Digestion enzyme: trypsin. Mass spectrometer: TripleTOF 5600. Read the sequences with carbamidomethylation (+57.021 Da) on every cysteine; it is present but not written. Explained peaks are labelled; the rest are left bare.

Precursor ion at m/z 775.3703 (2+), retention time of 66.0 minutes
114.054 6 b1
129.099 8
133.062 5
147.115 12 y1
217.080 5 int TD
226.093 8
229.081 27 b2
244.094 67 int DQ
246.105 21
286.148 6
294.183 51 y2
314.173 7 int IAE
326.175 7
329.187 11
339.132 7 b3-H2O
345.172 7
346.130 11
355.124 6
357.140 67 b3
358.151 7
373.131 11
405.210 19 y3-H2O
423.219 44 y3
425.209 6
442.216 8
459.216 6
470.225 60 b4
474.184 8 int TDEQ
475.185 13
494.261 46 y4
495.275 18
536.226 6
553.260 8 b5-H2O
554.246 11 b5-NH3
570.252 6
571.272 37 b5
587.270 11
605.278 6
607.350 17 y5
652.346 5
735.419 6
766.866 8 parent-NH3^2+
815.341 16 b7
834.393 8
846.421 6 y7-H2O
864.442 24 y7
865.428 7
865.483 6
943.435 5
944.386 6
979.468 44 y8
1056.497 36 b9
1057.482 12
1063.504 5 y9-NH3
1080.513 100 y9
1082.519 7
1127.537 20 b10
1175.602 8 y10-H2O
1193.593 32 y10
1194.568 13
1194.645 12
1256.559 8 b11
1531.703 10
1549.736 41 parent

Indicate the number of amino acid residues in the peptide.
13 amino acid residues.

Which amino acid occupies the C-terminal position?
The residue is lysine (K).

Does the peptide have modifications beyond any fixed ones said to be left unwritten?
Yes. Mods: acetylation on the N-terminus.

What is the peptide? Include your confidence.
(+42.01)-ADQLTDEQIAEFK, probability 0.99

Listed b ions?
b1, b2, b3, b4, b5, b7, b9, b10 and b11.